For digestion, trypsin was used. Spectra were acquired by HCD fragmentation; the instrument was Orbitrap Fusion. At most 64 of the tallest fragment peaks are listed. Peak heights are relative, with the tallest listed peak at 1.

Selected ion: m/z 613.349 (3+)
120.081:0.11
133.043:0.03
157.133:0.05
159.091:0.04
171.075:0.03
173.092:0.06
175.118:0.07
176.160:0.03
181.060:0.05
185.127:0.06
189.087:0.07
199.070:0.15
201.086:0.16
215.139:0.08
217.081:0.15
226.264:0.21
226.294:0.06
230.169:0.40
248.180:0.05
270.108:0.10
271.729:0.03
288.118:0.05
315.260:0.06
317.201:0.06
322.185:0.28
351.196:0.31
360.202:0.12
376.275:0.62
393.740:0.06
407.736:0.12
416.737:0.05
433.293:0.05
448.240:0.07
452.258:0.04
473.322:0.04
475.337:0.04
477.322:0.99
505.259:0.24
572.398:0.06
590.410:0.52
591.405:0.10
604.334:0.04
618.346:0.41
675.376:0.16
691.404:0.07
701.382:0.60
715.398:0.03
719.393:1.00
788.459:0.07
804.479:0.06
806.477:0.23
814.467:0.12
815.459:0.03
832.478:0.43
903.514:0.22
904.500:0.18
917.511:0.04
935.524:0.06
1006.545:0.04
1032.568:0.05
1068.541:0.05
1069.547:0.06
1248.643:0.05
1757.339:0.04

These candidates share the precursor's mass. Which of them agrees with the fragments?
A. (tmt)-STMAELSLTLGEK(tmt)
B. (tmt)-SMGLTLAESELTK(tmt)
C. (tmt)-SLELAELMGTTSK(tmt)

(tmt)-SMGLTLAESELTK(tmt), candidate B.

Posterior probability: 0.99
Interpreted peaks: b5 = 719.393, y2 = 477.322, y1 = 376.275, b5-H2O = 701.382, y3 = 590.410, b6 = 832.478, b4 = 618.346, cleaved tag = 230.169, b3 = 505.259, y5 = 806.477, b7 = 903.514, int. AE = 201.086, int. ES-H2O = 199.070, int. ES = 217.081, b6-H2O = 814.467, int. AES-H2O = 270.108, int. LT = 215.139, int. ES-CO = 189.087, b2 = 448.240, a5 = 691.404, y5-H2O = 788.459, int. AE-CO = 173.092, y6 = 935.524, b1 = 317.201, a6 = 804.479, y3-H2O = 572.398, int. LA = 185.127, b8 = 1032.568, b10 = 1248.643, int. AES = 288.118, int. LA-CO = 157.133, y6-H2O = 917.511, y7 = 1006.545